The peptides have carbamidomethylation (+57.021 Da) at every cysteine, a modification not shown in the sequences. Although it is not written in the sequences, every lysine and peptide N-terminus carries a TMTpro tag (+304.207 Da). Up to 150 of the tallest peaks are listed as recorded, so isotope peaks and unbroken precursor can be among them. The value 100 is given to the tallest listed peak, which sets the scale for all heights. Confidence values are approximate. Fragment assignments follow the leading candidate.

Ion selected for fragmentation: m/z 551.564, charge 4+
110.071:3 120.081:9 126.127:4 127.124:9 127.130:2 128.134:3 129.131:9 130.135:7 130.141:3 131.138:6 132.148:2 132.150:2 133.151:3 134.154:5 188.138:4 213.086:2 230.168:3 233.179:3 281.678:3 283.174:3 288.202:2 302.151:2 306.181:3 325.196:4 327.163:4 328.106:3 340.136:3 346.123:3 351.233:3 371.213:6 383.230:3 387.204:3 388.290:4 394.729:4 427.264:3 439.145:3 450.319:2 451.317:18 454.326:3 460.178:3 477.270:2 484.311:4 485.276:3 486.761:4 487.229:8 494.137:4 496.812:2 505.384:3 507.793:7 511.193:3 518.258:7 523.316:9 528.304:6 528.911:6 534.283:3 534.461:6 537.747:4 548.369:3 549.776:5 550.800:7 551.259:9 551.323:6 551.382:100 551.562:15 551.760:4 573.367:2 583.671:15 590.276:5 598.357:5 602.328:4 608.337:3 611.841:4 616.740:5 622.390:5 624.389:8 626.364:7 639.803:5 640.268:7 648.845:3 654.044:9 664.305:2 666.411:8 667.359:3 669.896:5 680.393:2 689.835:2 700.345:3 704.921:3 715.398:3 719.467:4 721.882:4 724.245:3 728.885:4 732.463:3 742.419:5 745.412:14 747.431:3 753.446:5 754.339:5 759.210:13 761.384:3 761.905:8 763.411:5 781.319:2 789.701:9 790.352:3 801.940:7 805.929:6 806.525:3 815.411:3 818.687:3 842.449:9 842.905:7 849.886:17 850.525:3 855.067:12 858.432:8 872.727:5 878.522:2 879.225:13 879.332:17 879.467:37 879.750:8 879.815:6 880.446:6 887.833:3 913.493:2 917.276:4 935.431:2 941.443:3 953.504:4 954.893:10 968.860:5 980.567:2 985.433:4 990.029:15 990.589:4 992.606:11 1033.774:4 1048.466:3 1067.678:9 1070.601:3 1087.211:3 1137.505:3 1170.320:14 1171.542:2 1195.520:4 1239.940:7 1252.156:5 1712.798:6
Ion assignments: y(1) = 451.317, y(3) = 666.411, y(4) = 753.446, y(7)^2+ = 549.776, b(2) = 523.316, b(3) = 622.390, b(7) = 992.606, y(2)-NH3^2+ = 281.678, y(3)-NH3^2+ = 325.196, prec^4+ = 551.562, imm F = 120.081, tag reporter = 126.127, tag reporter = 127.124, tag reporter = 127.130, tag reporter = 128.134, tag reporter = 129.131, tag reporter = 130.135, tag reporter = 130.141, tag reporter = 131.138, tag reporter = 132.148, tag reporter = 132.150, tag reporter = 133.151, tag reporter = 134.154
Peptide call: AFVSGLLIGQCSSQK - 0.90
Elemental formula: C85[13C]14H165N21[15N]4O28S
Calculated monoisotopic mass: 2202.2328 Da
Cleavages seen: 7 of 14
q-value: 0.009
Protein match: Protein odr-4 homolog (ODR4, Q5SWX8)
Position in protein: 24-38
Organism: Homo sapiens
Precursor neutral mass: 2202.227 Da

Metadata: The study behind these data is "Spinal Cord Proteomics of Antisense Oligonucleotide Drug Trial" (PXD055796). The biological source of the sample is Homo sapiens. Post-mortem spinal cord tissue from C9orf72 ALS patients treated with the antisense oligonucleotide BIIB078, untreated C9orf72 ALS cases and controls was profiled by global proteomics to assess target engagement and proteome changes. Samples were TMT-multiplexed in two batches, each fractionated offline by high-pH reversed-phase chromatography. Conditions of this sample: run type: fraction series; material: spinal cord tissue; extract: high-pH reversed-phase peptide fraction; fraction: 43. Digest: trypsin. Measured on Orbitrap Astral (HCD).